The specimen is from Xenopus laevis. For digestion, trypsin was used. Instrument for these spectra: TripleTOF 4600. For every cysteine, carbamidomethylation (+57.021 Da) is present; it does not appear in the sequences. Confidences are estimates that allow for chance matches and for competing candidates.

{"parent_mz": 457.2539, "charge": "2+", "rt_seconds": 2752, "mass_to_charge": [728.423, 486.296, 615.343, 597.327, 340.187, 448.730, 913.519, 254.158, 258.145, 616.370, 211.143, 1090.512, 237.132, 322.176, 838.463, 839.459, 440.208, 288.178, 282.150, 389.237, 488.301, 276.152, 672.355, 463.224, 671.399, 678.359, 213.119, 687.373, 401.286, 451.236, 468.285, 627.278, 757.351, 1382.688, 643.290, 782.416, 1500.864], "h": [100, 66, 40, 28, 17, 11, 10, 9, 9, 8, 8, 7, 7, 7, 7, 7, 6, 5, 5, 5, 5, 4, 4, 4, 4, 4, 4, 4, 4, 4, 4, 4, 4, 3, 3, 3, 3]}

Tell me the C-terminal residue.
K, that is, lysine.

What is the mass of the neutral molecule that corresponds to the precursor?
The expression (m/z − 1.00728) × 2 evaluates to 912.493 Da.

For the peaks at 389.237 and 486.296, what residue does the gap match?
The distance between the peaks is 97.059, which fits the residue mass of proline (P), 97.053.

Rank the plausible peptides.
GQLEPLEK [near certain, 99%]

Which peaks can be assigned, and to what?
258.15 y2-H2O, 276.15 y2, 282.15 b3-NH3, 322.18 int LEP-H2O, 340.19 int LEP, 389.24 y3, 468.29 y4-H2O, 486.30 y4, 597.33 y5-H2O, 615.34 y5, 728.42 y6, 838.46 y7-H2O, 839.46 y7-NH3

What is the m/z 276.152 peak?
Peak at m/z 276.152, assigned y2: the last 2 residues (EK), charge 1+.

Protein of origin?
Calcium uniporter protein (LOC100037005, A1L3H0), residues 203 to 210; number of other genes with the same peptide: 3.

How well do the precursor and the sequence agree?
We calculate m/z 457.2531, so the error is +1.7 ppm.